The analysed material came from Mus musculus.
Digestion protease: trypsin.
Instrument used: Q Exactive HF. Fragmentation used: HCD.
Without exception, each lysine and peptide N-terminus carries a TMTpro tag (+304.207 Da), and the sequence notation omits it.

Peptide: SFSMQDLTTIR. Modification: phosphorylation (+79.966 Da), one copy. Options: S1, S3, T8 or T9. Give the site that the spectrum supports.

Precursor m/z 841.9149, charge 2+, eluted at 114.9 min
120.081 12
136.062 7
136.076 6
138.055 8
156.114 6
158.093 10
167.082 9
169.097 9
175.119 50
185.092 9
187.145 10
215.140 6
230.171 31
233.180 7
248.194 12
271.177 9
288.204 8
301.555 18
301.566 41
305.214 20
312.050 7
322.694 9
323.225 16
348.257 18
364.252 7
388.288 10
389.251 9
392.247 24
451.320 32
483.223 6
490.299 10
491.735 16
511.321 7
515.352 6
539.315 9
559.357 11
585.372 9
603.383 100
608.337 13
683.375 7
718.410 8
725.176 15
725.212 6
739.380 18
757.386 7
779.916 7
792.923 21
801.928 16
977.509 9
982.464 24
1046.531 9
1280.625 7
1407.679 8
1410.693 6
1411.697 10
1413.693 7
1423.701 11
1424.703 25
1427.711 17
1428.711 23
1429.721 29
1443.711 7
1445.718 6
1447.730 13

Judged by b1 at 392.247 and b2 at 539.315, the fit is to S3 and not to S1. What is seen for y4 at 490.299, y5 at 603.383 and y8 at 977.509 fits S3 and does not fit T8. There is a fit between y4 at 490.299, y5 at 603.383 and y8 at 977.509 and S3, and none between y4 at 490.299, y5 at 603.383 and y8 at 977.509 and T9. Answer: S3 (SFS[+79.9663]MQDLTTIR).

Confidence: confident
Peak assignments:
  603.38 y5
  175.12 y1
  982.46 b6-H3PO4
  392.25 b1
  792.92 prec-H3PO4++
  305.21 tag ion
  739.38 b4-H3PO4
  608.34 b3-H3PO4
  120.08 imm(F)
  158.09 y1-NH3
  490.30 y4
  585.37 y5-H2O
  539.32 b2
  977.51 y8
  389.25 y3
  271.18 y2-NH3
  1046.53 y9-H3PO4
  288.20 y2
  718.41 y6
  511.32 a2
  364.25 a1